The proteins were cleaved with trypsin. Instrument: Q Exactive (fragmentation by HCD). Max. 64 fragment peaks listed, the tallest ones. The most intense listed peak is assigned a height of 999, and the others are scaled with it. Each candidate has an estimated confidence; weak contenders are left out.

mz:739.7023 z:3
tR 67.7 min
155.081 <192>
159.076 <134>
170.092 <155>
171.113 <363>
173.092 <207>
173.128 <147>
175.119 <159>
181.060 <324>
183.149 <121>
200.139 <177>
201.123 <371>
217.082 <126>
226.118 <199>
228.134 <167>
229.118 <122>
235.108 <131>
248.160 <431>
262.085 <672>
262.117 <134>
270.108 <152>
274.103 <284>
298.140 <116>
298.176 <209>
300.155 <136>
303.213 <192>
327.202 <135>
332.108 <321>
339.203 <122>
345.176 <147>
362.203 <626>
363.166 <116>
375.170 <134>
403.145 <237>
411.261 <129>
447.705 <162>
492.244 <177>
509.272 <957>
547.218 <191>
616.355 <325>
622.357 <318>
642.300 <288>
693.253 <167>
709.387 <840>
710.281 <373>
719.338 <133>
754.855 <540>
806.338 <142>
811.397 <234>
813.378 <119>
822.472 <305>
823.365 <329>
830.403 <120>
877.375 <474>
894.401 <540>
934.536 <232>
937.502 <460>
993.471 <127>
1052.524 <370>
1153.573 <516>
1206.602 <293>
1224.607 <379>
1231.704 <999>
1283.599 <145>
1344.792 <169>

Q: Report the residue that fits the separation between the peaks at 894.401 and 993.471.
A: Gap of 99.070 observed, consistent with residue mass 99.068 for valine (V).

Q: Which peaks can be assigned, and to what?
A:
248.160 y2 +TK
362.203 y3 +N
509.272 y4 +F
622.357 y5 +I
709.387 y6 +S
822.472 y7 +L
937.502 y8 +D
1052.524 y9 +D
1153.573 y10 +T
1224.607 y11 +A
262.085 b2 +NM[Oxidation]
375.170 b3 +L
547.218 b5 +GD
710.281 b6 +Y
823.365 b7 +L
894.401 b8 +A
993.471 b9 +V
345.176 y3-NH3
173.092 y3-NH3^2
492.244 y4-NH3
1206.602 y11-H2O
693.253 b6-NH3
806.338 b7-NH3
830.403 b8-CH4SO
877.375 b8-NH3
171.113 internal LG
173.128 internal LS-CO
201.123 internal LS
217.082 internal TD
229.118 internal DL
262.117 internal FN
332.108 internal TDD
363.166 internal FNT
403.145 internal ATDD

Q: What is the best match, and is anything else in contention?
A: NM[Oxidation]LGDYLAVATDDLSIFNTK - fairly confident, 90%

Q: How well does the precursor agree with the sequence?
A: m/z calculated: 739.6963. Resulting error: +8.1 ppm.